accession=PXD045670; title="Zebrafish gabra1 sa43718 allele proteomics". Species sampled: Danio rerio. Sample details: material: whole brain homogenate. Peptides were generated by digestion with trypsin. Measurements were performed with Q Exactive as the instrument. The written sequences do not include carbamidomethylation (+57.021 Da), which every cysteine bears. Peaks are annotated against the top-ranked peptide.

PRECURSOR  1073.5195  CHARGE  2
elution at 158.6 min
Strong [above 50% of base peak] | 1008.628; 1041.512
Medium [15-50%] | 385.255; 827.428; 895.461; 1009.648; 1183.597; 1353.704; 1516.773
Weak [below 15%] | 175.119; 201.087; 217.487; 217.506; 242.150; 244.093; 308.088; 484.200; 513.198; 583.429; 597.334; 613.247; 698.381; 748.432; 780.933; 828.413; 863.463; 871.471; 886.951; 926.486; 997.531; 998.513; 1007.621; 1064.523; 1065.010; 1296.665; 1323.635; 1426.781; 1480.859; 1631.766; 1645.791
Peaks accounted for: 175.119 y1, 201.087 int(AE), 244.093 int(EN), 385.255 y3, 484.200 b5-NH3, 597.334 y5, 613.247 b6-NH3, 698.381 y6, 827.428 y7, 926.486 y8, 997.531 y9, 1064.523 prec-H2O^2+, 1065.010 prec-NH3^2+, 1183.597 y11, 1296.665 y12, 1353.704 y13, 1516.773 y14, 1645.791 y15
Interpretation: VSAENEYGIGEAVETPDPIR
Est. probability: 0.99
Molecular formula: C92H144N24O35
Precursor mass error: +0.9 ppm
Share of listed intensity explained: 43%
Backbone bonds with an ion: 12 of 19
Organism: Danio rerio
Observed mass: 2145.024 Da
Order not shown by the fragments: V1-N5, G10-E11, P16-D17, P18-I19